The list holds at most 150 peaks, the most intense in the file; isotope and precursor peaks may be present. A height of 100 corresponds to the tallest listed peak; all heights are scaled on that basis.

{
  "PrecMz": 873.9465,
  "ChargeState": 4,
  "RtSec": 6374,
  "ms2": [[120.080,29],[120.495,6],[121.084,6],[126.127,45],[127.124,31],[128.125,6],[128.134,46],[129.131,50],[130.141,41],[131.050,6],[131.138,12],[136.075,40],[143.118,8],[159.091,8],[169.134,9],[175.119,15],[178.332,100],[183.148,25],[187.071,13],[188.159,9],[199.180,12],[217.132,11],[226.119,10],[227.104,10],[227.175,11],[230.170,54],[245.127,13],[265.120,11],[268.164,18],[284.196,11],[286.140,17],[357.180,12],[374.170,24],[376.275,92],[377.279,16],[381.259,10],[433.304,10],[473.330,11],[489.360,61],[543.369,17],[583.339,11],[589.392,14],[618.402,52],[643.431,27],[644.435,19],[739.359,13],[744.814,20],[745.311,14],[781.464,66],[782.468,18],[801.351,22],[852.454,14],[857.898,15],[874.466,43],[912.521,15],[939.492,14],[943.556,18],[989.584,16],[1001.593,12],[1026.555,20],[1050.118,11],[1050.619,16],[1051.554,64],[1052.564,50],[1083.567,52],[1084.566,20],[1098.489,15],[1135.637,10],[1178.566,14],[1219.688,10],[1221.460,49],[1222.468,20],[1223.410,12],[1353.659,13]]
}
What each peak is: {"126.127": "reporter", "127.124": "reporter", "128.125": "reporter", "128.134": "reporter", "129.131": "reporter", "130.141": "reporter", "131.138": "reporter", "136.075": "immonium Y", "230.170": "whole tag", "245.127": "a3", "268.164": "int PIG", "284.196": "int IGL", "286.140": "int GEV", "357.180": "int GEVA", "374.170": "int TSQG", "376.275": "y1", "377.279": "y1 M+1", "489.360": "y2", "618.402": "y3", "744.814": "b14(2+)", "745.311": "b14(2+) M+1", "781.464": "y4", "782.468": "y4 M+1", "801.351": "b15(2+)", "857.898": "b16(2+)", "1026.555": "y6", "1083.567": "y7", "1084.566": "y7 M+1", "1221.460": "b11", "1222.468": "b11 M+1"}
Call: SANYC(cam)HTSQGDPIGLILLGEVALGNMYELK(tmt)
Estimated confidence: 90%
Molecular formula: C151[13C]4H247N38[15N]O48S2
Error: -1.8 ppm
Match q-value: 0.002
Species: Homo sapiens
Measured neutral mass: 3491.757 Da
Stretches of unproven order: S1-D11, P12-G14, L17-L23, N25-M26

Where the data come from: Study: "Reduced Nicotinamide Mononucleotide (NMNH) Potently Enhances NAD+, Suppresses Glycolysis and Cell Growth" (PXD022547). Organism: Homo sapiens. Experimental condition: material: cultured cells. Digestion enzyme: trypsin. Tandem mass spectra were obtained on Orbitrap Fusion Lumos by means of HCD fragmentation.